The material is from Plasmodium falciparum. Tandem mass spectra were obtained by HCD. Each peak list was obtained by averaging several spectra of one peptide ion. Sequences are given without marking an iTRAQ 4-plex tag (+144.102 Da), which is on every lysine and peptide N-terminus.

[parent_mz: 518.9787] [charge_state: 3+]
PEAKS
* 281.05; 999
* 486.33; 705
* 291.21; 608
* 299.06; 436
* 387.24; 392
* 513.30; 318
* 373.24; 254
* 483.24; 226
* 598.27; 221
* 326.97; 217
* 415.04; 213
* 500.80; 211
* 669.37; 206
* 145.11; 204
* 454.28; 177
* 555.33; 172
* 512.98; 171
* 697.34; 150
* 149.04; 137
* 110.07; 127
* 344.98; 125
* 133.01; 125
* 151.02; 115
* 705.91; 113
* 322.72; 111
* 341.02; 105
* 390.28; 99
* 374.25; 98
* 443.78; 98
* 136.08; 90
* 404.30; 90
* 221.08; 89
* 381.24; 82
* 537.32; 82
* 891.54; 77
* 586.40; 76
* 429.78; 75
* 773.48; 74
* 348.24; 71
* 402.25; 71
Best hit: LKNEINTYK, probability 0.99
Mods: only the fixed ones; Formula: C62[13C]9H119N16[15N]3O19; Matched intensity: 36%; Cleavages seen: 6 of 8; Order taken from the database: L1-N3
Ions assigned:
136.08 immonium Y
145.11 tag ion
291.21 y1
322.72 b3 2+
387.24 b4 2+
443.78 b5 2+
454.28 y2
500.80 b6 2+
512.98 prec-H2O 3+
513.30 prec-NH3 3+
537.32 y3-H2O
555.33 y3
669.37 y4
773.48 b4